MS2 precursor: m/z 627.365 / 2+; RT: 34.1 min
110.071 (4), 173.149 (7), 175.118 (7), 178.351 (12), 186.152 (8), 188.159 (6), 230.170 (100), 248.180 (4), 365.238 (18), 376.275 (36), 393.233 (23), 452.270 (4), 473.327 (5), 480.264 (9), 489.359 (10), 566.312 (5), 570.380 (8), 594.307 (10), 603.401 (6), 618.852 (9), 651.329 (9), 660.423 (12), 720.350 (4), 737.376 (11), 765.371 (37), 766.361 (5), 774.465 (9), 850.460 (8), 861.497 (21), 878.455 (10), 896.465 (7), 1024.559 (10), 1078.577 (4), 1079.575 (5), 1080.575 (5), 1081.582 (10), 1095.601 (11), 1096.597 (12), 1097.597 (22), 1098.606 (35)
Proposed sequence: (tmt)-YSNGNIK(tmt)
Reliability: 0.99
Other possibilities: none close
Elemental formula: C50[13C]8H94N12[15N]2O16
Monoisotopic mass: 1252.7181 Da
Matched intensity: 64%
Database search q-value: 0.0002
Neutral mass: 1252.715 Da
Order not fixed by the main ion series: none
Matched peaks: intact tag = 230.170, a1 = 365.238, y1 = 376.275, b1 = 393.233, a2 = 452.270, b2 = 480.264, y2 = 489.359, a3 = 566.312, b3 = 594.307, y3 = 603.401, precursor-NH3(2+) = 618.852, b4 = 651.329, y4 = 660.423, a5 = 737.376, b5 = 765.371, y5 = 774.465, a6 = 850.460, y6 = 861.497, b6 = 878.455

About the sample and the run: Organisms in this study: Homo sapiens and Mus musculus. Conditions of this sample: material: patient-derived xenograft tumor; clinical group: ER-positive breast cancer; fraction: 05. Protein cleavage by trypsin. Mass spectrometer LTQ Orbitrap, fragmentation HCD.